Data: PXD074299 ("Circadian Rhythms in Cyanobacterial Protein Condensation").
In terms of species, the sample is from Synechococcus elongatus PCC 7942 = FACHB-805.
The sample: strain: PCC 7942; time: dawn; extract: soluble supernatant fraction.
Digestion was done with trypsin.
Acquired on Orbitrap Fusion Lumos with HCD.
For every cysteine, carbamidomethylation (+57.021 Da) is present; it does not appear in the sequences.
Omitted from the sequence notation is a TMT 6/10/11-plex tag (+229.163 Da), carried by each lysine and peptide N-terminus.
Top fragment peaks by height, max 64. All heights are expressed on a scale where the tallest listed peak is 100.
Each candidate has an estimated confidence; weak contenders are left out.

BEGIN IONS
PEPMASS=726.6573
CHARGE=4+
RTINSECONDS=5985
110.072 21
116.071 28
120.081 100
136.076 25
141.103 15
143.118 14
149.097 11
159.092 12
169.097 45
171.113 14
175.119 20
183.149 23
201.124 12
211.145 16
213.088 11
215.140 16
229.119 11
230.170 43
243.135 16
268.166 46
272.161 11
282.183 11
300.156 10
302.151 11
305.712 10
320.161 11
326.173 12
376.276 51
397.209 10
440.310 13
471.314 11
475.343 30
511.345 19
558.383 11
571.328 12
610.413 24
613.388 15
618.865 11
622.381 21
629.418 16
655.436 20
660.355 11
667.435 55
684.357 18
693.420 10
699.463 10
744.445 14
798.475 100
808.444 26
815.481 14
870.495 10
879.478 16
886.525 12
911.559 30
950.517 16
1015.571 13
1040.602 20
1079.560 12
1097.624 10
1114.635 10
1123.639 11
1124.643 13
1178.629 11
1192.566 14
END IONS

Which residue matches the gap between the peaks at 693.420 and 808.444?
A residue mass of 115.027, that of aspartate (D), matches the observed gap of 115.024.

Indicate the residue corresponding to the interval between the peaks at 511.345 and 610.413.
Taking the difference yields 99.068, in agreement with valine (V), residue mass 99.068.

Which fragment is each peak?
y(1) +K = 376.276; y(2) +V = 475.343; y(3) +M(ox) = 622.381; y(4) +A = 693.420; y(5) +D = 808.444; y(6) +A = 879.478; y(7) +A = 950.517; y(8) +E = 1079.560; y(9) +V = 1178.629; b(2) +PI = 440.310; b(3) +A = 511.345; b(4) +V = 610.413; b(5) +G = 667.435; b(6) +M = 798.475; b(7) +I = 911.559; b(8) +E = 1040.602; y(3)-CH4SO = 558.383; y(4)-CH4SO = 629.418; y(5)-CH4SO = 744.445; y(6)-CH4SO = 815.481; y(7)-CH4SO = 886.525; y(8)-CH4SO = 1015.571; y(9)-CH4SO = 1114.635; b(9)-H2O = 1123.639; PA-CO internal = 141.103; AV-CO internal = 143.118; PA internal = 169.097; AV internal = 171.113; VE-CO internal = 201.124; TL internal = 215.140; VE internal = 229.119; IE internal = 243.135; PAV internal = 268.166; TLG internal = 272.161; VEA internal = 300.156; GMI internal = 302.151; imm. F = 120.081; tag ion = 230.170; b(9)-H2O iso1 = 1124.643

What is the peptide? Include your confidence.
PIAVGMIETLGFPAVVEAADAM(ox)VK
How sure: 99%
Could also be: none

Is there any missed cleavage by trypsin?
Zero.

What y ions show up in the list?
y1, y2, y3, y4, y5, y6, y7, y8 and y9.

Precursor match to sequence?
By calculation the m/z is 726.6561, which means an error of +1.6 ppm.

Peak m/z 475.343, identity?
The peak at m/z 475.343 is assigned to y(2), which represents the last 2 residues (VK), charge 1+.